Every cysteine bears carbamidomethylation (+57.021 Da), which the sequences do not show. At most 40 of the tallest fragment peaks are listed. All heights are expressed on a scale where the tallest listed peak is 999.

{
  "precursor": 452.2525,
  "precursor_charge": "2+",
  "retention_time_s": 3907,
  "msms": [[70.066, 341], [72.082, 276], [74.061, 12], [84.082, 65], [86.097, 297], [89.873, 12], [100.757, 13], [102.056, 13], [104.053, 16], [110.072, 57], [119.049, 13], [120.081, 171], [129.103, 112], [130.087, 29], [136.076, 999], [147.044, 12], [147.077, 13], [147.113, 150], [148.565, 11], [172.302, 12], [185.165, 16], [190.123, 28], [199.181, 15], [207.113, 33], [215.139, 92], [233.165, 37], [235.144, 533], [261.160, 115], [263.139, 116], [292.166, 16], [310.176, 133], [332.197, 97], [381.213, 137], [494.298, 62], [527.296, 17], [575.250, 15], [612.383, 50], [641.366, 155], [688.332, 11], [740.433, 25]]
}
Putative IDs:
  YVFLAYK	confident, 99%
Mods: none; Chemical formula: C47H66N8O10; Precursor mass error: +0.3 ppm; Matched intensity: 81%; Cleavages seen: 6 of 6; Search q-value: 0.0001; Observed mass: 902.490 Da; Residues the ladder does not order: none
Annotation: Imm-V 72.082, Imm-K-NH3 84.082, Imm-L/I 86.097, Imm-F 120.081, y1-H2O+ 129.103, y1-NH3+ 130.087, Imm-Y 136.076, y1+ 147.113, int(FL-CO) 233.165, a2+ 235.144, int(FL) 261.160, b2+ 263.139, y2-H2O+ 292.166, y2+ 310.176, int(FLA) 332.197, y3+ 381.213, y4+ 494.298, y5+ 641.366, y6+ 740.433

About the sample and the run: Proteolysis: trypsin. Instrument = Q Exactive.